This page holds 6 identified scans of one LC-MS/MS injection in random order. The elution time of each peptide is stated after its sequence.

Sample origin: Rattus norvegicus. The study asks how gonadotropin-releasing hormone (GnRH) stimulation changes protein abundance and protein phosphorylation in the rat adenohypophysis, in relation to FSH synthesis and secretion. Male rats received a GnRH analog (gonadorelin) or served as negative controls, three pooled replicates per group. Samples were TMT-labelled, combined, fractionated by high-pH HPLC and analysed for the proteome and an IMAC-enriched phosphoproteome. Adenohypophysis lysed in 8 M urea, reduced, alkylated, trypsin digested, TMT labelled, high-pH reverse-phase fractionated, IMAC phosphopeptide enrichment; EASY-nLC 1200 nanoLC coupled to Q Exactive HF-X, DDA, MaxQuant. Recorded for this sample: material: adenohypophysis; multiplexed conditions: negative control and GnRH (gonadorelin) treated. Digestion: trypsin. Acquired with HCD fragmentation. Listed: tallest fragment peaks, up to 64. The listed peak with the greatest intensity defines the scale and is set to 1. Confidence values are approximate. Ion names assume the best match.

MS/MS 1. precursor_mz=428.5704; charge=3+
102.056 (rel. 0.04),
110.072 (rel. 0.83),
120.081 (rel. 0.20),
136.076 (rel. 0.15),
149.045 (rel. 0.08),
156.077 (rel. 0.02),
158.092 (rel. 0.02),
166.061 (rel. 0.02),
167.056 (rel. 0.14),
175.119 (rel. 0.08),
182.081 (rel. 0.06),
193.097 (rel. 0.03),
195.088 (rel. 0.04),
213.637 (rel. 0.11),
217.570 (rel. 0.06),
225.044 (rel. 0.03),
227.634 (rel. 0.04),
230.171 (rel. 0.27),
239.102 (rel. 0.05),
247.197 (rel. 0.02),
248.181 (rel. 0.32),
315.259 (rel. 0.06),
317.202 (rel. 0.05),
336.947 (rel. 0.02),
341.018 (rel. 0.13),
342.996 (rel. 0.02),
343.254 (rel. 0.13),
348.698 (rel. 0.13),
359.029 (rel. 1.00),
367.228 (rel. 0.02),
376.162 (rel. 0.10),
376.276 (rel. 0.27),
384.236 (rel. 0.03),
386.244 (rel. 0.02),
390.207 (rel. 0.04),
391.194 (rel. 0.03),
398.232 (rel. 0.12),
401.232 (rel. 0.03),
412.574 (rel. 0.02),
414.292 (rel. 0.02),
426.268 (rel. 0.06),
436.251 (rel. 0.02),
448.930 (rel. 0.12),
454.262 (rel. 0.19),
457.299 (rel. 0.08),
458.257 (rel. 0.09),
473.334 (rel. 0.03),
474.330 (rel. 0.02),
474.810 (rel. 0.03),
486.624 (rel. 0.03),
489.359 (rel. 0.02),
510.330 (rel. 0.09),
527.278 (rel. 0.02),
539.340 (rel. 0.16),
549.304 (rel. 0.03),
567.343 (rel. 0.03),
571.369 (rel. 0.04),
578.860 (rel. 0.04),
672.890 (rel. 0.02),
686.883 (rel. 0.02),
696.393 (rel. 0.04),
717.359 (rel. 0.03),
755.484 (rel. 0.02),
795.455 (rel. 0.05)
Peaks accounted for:
| m/z | ion |
|---|---|
| 110.072 | imm. H |
| 230.171 | cleaved tag |
| 454.262 | b2 |
| 136.076 | imm. Y |
| 348.698 | b4++ |
| 398.232 | b5++ |
| 376.162 | y3 |
| 182.081 | y1 |
| 426.268 | a2 |
| 795.455 | b5 |
| 317.202 | b1 |
| 239.102 | y2 |
| 102.056 | imm. E |
| 696.393 | b4 |
| 227.634 | b2++ |
| 717.359 | y6 |
| 567.343 | b3 |
| 436.251 | b2-H2O |
Peptide matches:
1) (+229.16)-SHIEVIHGY [confident]
Recorded at 25.4 min

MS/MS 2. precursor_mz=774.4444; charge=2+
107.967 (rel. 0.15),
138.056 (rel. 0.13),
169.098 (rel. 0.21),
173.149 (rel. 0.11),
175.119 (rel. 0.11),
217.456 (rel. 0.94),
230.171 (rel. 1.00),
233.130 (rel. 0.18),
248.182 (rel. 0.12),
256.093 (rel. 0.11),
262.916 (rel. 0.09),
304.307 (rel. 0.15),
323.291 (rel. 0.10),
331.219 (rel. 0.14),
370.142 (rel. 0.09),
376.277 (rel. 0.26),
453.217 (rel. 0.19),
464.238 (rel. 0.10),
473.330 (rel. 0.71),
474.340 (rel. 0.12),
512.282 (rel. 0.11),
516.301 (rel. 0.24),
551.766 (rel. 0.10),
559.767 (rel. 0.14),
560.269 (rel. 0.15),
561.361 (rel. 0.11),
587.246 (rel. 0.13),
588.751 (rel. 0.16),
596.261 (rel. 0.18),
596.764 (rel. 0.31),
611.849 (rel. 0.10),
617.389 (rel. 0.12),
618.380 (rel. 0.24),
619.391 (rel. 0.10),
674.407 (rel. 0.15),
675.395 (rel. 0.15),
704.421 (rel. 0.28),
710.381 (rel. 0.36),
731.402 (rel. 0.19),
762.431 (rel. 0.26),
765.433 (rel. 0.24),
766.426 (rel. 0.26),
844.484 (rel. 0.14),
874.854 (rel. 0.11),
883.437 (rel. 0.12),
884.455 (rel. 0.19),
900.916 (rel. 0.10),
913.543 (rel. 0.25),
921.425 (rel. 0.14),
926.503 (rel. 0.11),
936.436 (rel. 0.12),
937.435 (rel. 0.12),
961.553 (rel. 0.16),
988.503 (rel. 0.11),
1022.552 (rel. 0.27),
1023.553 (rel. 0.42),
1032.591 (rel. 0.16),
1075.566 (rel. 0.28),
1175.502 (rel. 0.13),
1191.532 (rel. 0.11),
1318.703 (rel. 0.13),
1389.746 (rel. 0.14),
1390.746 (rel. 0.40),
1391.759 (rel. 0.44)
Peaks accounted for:
| m/z | ion |
|---|---|
| 230.171 | cleaved tag |
| 473.330 | y2 |
| 704.421 | y5 |
| 1075.566 | b10 |
| 376.277 | y1 |
| 765.433 | parent-H2O++ |
| 516.301 | b3 |
| 731.402 | b6 |
| 961.553 | y8 |
| 1032.591 | y9 |
| 331.219 | b1 |
| 844.484 | b7 |
| 617.389 | y4 |
Peptide matches:
1) (+229.16)-TGQAGSLSGSPK(+229.16) [confident]
Recorded at 20.4 min

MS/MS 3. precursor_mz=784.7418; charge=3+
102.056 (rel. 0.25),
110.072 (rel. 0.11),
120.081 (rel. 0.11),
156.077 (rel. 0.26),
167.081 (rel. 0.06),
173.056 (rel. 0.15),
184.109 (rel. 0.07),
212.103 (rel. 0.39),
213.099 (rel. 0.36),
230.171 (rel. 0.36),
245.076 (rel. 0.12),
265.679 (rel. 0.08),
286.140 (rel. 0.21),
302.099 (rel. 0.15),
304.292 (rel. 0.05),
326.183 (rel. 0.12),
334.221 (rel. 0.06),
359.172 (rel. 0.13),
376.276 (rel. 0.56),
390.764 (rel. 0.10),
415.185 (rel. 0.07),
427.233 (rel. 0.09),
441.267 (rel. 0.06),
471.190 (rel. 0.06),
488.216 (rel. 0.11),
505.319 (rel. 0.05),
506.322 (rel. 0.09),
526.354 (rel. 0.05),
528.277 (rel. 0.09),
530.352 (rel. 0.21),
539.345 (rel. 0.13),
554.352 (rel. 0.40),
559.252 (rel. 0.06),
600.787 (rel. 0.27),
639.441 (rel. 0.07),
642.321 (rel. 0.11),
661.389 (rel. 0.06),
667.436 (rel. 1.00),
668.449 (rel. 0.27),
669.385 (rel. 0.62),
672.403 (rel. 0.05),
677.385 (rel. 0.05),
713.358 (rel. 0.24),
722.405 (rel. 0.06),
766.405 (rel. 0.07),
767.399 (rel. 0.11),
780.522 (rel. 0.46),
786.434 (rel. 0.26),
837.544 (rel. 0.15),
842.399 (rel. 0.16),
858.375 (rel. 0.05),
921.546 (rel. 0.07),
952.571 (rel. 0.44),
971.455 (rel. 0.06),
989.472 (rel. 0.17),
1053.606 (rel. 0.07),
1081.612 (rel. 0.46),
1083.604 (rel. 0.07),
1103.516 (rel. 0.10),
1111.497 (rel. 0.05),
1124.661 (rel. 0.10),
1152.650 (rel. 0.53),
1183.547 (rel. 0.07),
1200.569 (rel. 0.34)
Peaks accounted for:
| m/z | ion |
|---|---|
| 667.436 | b5 |
| 1152.650 | b10 |
| 1081.612 | b9 |
| 780.522 | b6 |
| 952.571 | b8 |
| 554.352 | b4 |
| 212.103 | internal PN |
| 213.099 | y2 |
| 230.171 | cleaved tag |
| 1200.569 | y11 |
| 600.787 | y11++ |
| 156.077 | y1 |
| 102.056 | imm. E |
| 713.358 | y7 |
| 286.140 | internal LGD |
| 989.472 | y9 |
| 842.399 | y8 |
| 837.544 | b7 |
| 173.056 | internal GD |
| 302.099 | internal GDE |
| 359.172 | internal PNF |
| 245.076 | internal DE |
| 326.183 | y3 |
| 488.216 | internal PNFE |
| 642.321 | y6 |
| 120.081 | imm. F |
| 110.072 | imm. H |
| 1124.661 | a10 |
| 1103.516 | y10 |
| 528.277 | y5 |
| 427.233 | y4 |
| 415.185 | internal LGDE |
| 1183.547 | y11-NH3 |
| 184.109 | internal PN-CO |
| 639.441 | a5 |
| 559.252 | internal PNFEA |
| 441.267 | b3 |
| 971.455 | y9-H2O |
| 526.354 | a4 |
Peptide matches:
1) (+229.16)-PGGLLLGDEAPNFEANTTIGH [confident]
Recorded at 48.2 min

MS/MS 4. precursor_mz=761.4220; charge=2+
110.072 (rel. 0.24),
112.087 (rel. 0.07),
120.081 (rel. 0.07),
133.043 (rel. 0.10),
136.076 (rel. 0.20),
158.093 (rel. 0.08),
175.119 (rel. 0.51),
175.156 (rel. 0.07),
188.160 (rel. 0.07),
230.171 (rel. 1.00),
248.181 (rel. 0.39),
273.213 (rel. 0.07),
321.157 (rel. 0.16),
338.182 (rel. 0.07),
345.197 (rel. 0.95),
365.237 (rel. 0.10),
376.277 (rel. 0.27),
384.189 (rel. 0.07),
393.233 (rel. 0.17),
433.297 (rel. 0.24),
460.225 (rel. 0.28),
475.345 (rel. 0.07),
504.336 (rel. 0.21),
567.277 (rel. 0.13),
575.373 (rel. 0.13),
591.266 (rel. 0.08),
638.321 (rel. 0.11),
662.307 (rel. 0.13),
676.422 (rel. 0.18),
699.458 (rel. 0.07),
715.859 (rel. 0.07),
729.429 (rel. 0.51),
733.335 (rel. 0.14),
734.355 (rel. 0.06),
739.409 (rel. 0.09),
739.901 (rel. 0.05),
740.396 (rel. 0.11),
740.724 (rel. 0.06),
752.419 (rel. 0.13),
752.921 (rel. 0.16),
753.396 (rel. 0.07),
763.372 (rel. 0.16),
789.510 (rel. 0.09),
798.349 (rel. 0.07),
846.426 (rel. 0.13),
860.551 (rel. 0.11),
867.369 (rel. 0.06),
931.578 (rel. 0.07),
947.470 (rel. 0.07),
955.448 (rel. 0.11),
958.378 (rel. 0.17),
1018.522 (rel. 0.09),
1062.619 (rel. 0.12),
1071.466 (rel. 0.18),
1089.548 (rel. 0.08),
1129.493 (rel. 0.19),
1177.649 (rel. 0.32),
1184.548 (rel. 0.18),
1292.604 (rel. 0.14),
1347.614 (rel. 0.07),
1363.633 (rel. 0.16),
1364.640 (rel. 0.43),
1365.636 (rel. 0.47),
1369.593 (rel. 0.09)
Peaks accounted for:
| m/z | ion |
|---|---|
| 230.171 | cleaved tag |
| 345.197 | b1 |
| 1177.649 | y10 |
| 460.225 | b2 |
| 376.277 | y1 |
| 433.297 | y2 |
| 504.336 | y3 |
| 676.422 | y5 |
| 752.921 | parent-H2O++ isotope |
| 733.335 | b5 |
| 752.419 | parent-H2O++ |
| 575.373 | y4 |
| 662.307 | b4 |
| 846.426 | b6 |
| 1062.619 | y9 |
| 860.551 | y7 |
| 789.510 | y6 |
| 1089.548 | b9 |
| 591.266 | b3 |
| 947.470 | b7 |
| 931.578 | y8 |
Peptide matches:
1) (+229.16)-N(+0.98)DMAALTAAGK(+229.16) [confident]
Recorded at 37.1 min

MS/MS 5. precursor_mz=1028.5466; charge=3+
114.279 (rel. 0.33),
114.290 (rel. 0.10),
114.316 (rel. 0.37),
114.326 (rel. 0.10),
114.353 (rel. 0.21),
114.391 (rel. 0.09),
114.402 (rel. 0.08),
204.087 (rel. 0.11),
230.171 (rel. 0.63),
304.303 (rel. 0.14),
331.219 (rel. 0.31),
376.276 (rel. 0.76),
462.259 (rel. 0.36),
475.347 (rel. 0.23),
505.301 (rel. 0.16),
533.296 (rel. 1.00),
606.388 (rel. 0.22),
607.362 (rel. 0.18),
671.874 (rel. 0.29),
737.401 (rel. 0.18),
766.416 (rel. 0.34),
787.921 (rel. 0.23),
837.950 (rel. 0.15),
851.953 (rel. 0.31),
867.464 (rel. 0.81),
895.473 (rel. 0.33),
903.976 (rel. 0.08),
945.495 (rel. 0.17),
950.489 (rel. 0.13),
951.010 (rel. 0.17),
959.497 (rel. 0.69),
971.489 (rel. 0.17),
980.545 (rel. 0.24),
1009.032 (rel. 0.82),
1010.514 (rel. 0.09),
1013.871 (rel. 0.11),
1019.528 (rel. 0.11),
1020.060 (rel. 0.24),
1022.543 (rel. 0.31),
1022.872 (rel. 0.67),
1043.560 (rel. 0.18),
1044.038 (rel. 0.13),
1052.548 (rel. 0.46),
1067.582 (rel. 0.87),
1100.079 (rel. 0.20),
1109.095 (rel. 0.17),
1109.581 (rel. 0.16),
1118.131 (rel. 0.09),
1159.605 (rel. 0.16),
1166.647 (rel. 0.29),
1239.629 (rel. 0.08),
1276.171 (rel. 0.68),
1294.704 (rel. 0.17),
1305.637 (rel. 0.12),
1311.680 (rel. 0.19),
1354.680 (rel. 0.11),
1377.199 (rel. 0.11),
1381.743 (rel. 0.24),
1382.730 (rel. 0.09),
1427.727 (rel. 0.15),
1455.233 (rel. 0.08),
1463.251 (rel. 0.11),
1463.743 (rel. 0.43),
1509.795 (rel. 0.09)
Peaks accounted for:
| m/z | ion |
|---|---|
| 533.296 | b3 |
| 1067.582 | y7 |
| 1009.032 | b14++ |
| 867.464 | y5 |
| 376.276 | y1 |
| 959.497 | b13++ |
| 1276.171 | y18++ |
| 1022.872 | parent-NH3+++ |
| 230.171 | cleaved tag |
| 1052.548 | b15++ |
| 462.259 | b2 |
| 766.416 | y4 |
| 895.473 | b12++ |
| 851.953 | b11++ |
| 1022.543 | parent-H2O+++ |
| 331.219 | b1 |
| 1166.647 | y8 |
| 671.874 | b8++ |
| 980.545 | y6 |
| 1381.743 | y10 |
| 475.347 | y2 |
| 787.921 | b10++ |
| 606.388 | y3 |
| 1100.079 | b16-H2O++ |
| 1311.680 | y19++ |
| 607.362 | b7++ |
| 737.401 | b9++ |
| 1109.095 | b16++ |
| 1294.704 | y9 |
| 945.495 | internal PK(+229.16)EEMT |
| 505.301 | a3 |
| 1159.605 | b17++ |
| 1044.038 | b15-NH3++ |
| 950.489 | b13-H2O++ |
| 1354.680 | b20++ |
| 1377.199 | y20++ |
| 1509.795 | y11 |
| 1239.629 | b18++ |
Peptide matches:
1) (+229.16)-TMAPPK(+229.16)EEMTQSQVSITC(+57.02)MVK(+229.16) [confident]
Recorded at 44.3 min

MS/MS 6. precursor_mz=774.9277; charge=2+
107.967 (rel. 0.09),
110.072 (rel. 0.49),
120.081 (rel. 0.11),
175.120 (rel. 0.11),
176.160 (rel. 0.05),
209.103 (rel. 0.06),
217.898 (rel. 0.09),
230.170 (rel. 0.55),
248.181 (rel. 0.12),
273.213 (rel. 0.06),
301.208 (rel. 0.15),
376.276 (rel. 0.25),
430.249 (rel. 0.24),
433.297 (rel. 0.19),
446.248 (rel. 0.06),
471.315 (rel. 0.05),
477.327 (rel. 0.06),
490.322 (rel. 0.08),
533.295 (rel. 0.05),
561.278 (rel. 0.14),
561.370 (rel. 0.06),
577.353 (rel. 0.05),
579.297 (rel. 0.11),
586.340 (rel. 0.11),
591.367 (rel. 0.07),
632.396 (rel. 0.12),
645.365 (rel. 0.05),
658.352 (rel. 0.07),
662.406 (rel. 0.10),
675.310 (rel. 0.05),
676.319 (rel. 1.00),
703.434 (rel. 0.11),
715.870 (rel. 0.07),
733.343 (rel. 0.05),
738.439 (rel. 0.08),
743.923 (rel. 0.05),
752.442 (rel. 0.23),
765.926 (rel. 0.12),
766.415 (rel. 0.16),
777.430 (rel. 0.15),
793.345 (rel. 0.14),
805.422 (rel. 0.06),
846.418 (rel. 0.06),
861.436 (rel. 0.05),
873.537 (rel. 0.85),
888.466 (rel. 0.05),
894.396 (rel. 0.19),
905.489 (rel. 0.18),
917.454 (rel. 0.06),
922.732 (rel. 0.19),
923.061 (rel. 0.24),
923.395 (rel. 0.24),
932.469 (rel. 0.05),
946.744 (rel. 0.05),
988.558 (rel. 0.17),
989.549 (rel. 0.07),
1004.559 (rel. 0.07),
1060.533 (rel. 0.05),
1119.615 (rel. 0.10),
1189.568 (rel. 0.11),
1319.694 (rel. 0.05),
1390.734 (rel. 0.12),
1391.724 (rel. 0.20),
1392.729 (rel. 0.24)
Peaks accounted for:
| m/z | ion |
|---|---|
| 676.319 | b4 |
| 873.537 | y7 |
| 230.170 | cleaved tag |
| 376.276 | y1 |
| 430.249 | b2 |
| 433.297 | y2 |
| 988.558 | y8 |
| 766.415 | parent-NH3++ |
| 301.208 | b1 |
| 765.926 | parent-H2O++ |
| 632.396 | y4 |
| 703.434 | y5 |
| 1119.615 | y9 |
| 273.213 | a1 |
| 846.418 | b6 |
| 917.454 | b7 |
| 733.343 | b5 |
| 533.295 | a3 |
Peptide matches:
1) (+229.16)-AEMN(+0.98)GLAAQGK(+229.16) [confident]
Recorded at 29.4 min